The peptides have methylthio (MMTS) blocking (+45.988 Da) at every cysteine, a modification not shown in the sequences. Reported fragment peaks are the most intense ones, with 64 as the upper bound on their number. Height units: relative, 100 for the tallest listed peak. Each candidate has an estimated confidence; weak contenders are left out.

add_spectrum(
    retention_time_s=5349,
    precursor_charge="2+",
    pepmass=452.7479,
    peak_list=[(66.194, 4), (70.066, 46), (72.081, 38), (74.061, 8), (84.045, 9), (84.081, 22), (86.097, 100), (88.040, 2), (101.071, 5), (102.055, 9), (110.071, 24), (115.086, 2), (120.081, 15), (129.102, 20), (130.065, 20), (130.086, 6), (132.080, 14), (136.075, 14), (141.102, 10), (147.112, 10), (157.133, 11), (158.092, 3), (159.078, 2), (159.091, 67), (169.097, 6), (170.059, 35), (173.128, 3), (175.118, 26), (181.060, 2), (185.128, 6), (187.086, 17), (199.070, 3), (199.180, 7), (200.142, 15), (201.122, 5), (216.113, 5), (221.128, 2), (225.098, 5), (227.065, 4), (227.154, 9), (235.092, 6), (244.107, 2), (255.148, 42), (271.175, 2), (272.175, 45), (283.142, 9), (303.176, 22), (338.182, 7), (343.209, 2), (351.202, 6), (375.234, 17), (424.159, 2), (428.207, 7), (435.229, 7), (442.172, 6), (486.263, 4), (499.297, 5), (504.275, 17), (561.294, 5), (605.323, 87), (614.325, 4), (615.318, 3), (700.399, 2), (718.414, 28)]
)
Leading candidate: WLTESLR - very strong
Elemental formula: C41H65N11O12
Theoretical neutral mass: 903.4814 Da
Error: -0.2 ppm
Bond coverage: 5 of 6
Precursor neutral mass: 903.481 Da
Stretches of unproven order: S5-L6
Interpreted peaks:
| m/z | ion |
|---|---|
| 86.097 | L/I immonium |
| 605.323 | y5 |
| 159.091 | W immonium |
| 272.175 | a2 |
| 718.414 | y6 |
| 175.118 | y1 |
| 375.234 | y3 |
| 504.275 | y4 |
| 84.045 | E-H2O immonium |
| 102.055 | E immonium |
| 74.061 | T immonium |
| 201.122 | SL internal |
| 486.263 | y4-H2O |
| 158.092 | y1-NH3 |
| 173.128 | SL-CO internal |
| 271.175 | y2-NH3 |
| 700.399 | y6-H2O |

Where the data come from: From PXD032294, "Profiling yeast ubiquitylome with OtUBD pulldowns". In terms of species, the sample is from Saccharomyces cerevisiae. Sample details: material: whole cell lysate, affinity pulldown eluate; medium: YPD; time: mid-exponential phase. Proteins were proteolysed with trypsin. Instrument: Q Exactive.